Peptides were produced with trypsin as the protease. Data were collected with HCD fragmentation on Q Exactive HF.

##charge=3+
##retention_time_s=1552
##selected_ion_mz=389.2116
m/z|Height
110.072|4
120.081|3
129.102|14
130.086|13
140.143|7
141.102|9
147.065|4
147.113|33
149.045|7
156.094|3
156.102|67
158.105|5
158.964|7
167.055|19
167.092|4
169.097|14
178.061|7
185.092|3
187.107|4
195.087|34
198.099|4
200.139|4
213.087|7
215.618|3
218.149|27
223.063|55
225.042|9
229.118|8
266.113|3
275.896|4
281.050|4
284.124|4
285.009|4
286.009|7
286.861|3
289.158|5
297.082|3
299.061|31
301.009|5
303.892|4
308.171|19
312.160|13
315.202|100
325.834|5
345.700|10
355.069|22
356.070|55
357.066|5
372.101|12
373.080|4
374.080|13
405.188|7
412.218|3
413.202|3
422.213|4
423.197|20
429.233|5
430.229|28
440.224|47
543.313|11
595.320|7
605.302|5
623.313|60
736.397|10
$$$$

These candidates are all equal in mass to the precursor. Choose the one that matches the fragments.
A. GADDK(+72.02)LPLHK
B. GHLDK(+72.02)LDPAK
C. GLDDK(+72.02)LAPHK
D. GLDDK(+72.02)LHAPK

B fits best. Matching the b and y ions to the spectrum gives 1 for A, 13 for B, 1 for C and 3 for D.

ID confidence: 0.90
Peak labels: 110.072 imm H; 129.102 y1-H2O; 130.086 y1-NH3; 141.102 int. PA-CO; 147.113 y1; 158.105 y3(2+); 167.092 a2; 169.097 int. PA; 185.092 int. DP-CO; 195.087 b2; 200.139 y2-H2O; 213.087 int. DP; 215.618 y4(2+); 218.149 y2; 229.118 int. LD; 284.124 int. DPA; 308.171 b3; 312.160 b5(2+); 315.202 y3; 405.188 b4-H2O; 412.218 y4-H2O; 413.202 y4-NH3; 423.197 b4; 429.233 int. LDK(+72.02); 430.229 y4; 543.313 y5; 595.320 a5; 605.302 b5-H2O; 623.313 b5; 736.397 b6